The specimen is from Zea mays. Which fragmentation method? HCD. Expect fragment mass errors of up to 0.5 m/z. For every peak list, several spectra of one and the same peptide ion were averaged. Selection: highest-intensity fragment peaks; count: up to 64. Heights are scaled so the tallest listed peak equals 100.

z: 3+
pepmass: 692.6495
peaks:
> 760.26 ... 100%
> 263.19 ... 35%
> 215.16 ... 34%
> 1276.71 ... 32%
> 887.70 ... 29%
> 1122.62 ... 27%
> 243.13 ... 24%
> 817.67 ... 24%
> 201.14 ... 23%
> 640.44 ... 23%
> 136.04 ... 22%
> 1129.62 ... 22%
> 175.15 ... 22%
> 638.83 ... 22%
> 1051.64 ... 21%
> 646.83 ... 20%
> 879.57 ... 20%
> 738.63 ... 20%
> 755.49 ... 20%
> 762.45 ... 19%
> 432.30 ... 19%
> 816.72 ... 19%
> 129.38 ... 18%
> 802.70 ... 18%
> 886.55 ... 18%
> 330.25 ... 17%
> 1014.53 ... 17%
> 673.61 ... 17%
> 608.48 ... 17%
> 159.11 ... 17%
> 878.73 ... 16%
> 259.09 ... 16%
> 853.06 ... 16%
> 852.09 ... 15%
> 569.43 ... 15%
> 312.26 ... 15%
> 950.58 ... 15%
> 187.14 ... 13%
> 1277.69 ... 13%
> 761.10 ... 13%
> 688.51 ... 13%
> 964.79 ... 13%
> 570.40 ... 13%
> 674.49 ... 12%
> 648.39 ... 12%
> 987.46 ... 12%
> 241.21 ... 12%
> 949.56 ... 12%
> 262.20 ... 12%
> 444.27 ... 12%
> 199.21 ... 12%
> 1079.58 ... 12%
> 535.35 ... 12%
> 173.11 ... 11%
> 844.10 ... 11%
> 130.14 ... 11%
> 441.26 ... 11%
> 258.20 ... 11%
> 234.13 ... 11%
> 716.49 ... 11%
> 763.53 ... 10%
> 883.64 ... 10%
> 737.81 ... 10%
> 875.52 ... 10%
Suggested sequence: IEEAEEVFDQMDAHGISR
P(correct): 0.99
Formula: C87H134N24O33S | Theoretical neutral mass: 2074.9266 Da | Matched intensity: 31% | Bond coverage: 14 of 17 | Order taken from the database: I1-E2, G15-I16
Peak assignments:
a2 215.16
y11 1276.71
b2 243.13
y14^2+ 817.67
y6 640.44
y10 1129.62
y1 175.15
y11^2+ 638.83
y7 755.49
y4 432.30
y8 886.55
y9 1014.53
y15^2+ 853.06
y5 569.43
y11 isotope 1277.69
y12^2+ 688.51
y2 262.20
y15-H2O^2+ 844.10